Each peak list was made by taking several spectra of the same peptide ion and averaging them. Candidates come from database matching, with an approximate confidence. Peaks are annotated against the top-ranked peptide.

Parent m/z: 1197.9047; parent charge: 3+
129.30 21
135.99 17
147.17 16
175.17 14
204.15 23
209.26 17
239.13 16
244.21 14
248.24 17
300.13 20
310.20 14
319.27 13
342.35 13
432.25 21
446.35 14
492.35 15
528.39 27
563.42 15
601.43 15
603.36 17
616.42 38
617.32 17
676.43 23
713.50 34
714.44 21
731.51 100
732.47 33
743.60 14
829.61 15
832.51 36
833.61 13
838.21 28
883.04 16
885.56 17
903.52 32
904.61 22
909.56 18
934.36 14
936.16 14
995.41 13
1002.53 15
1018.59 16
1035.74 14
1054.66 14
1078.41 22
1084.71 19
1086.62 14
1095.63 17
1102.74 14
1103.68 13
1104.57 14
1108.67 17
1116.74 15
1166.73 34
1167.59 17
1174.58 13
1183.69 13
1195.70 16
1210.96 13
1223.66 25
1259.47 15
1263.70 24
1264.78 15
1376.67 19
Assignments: 147.17 is y1 | 319.27 is y3 | 432.25 is y4 | 731.51 is y6 | 832.51 is y7 | 903.52 is y8 | 1002.53 is y9 | 1103.68 is y10 | 1263.70 is y11 | 1376.67 is y12 | 239.13 is b2 | 310.20 is b3 | 563.42 is b6 | 676.43 is b7 | 1095.63 is b11 | 1166.73 is b12 | 1223.66 is b13 | 1108.67 is b22 2+ | 616.42 is y5-H2O | 713.50 is y6-H2O | 885.56 is y8-H2O | 1086.62 is y10-NH3 | 446.35 is b5-H2O | 1195.70 is a13 | 204.15 is y2 or b4 2+ | 732.47 is y6 isotope | 833.61 is y7 isotope | 904.61 is y8 isotope | 1167.59 is b12 isotope | 1264.78 is y11 isotope
Best candidate: HTAPGVLSM[+15.9949]ANAGPNTNGSQFFIC[+57.0215]TVATPW[+15.9949]LDGK
Confidence: 99%
Next best: -
Formula: C157H239N43O50S2 | Theoretical neutral mass: 3590.6922 Da | Share of listed intensity explained: 56%

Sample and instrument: Sample origin: Zea mays. Tandem mass spectra were obtained by HCD. The fragment scans are low resolution (about ±0.5 m/z).